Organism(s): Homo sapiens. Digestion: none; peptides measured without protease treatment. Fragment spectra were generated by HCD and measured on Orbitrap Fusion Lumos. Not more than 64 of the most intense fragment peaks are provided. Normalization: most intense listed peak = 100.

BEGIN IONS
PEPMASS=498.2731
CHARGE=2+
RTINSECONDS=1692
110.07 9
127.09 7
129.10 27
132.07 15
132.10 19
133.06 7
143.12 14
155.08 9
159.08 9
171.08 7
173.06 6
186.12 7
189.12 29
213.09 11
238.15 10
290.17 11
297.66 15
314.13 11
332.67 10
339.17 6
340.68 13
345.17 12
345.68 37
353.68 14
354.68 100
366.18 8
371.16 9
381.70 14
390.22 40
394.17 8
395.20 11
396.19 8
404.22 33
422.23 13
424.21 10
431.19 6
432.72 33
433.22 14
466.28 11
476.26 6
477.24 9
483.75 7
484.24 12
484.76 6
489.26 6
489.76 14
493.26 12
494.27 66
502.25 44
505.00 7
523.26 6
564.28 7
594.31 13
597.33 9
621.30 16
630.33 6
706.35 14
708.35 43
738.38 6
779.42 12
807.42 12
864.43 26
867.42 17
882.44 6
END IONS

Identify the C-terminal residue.
Leucine or isoleucine, L/I.

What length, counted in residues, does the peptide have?
Its length is 9 residues.

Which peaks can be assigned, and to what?
110.07 (imm H), 132.10 (y1), 189.12 (y2), 297.66 (b5^2), 345.68 (b6-H2O^2), 354.68 (b6^2), 404.22 (b7^2), 422.23 (b3), 424.21 (b8-NH3^2), 432.72 (b8^2), 489.76 (p-NH3^2), 493.26 (b4), 594.31 (b5), 708.35 (b6), 779.42 (a7), 807.42 (b7)

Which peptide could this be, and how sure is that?
RQHATNVGI
Estimated confidence: confident
Alternatives: none

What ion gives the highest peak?
m/z 354.68: b6^2, the first 6 residues (RQHATN), charge 2+.

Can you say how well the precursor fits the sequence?
+0.8 ppm, based on a calculated m/z of 498.2727.

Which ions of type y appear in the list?
y1 and y2.